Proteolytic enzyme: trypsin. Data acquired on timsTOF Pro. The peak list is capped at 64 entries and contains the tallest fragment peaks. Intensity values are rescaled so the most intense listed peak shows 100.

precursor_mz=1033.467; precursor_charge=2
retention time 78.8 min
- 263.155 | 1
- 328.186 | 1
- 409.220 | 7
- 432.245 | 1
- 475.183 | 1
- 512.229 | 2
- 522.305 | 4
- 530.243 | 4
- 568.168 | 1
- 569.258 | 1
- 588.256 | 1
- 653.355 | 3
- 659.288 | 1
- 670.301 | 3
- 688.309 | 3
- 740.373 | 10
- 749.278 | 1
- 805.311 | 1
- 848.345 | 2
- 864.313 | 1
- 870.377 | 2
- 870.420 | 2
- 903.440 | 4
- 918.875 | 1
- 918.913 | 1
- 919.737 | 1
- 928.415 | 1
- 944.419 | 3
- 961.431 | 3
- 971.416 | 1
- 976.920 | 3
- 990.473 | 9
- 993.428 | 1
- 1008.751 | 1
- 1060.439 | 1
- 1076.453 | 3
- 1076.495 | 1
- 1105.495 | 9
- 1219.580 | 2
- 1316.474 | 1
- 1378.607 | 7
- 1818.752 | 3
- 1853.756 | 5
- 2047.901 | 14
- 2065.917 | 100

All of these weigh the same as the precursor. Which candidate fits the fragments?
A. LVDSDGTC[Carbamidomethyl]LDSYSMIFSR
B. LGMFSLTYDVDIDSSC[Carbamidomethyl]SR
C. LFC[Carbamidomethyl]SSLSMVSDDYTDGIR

Option A. Matched ions (b and y): 16 for A, 1 for B and 1 for C.

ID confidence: very high, 99%
Annotated peaks:
* 409.220 = y3
* 522.305 = y4
* 653.355 = y5
* 740.373 = y6
* 903.440 = y7
* 990.473 = y8
* 1105.495 = y9
* 1378.607 = y11
* 1853.756 = y16
* 976.920 = y17++
* 328.186 = b3
* 530.243 = b5
* 688.309 = b7
* 848.345 = b8
* 961.431 = b9
* 1076.453 = b10
* 918.875 = y16-NH3++
* 512.229 = b5-H2O
* 569.258 = b6-H2O
* 670.301 = b7-H2O
* 2065.917 = parent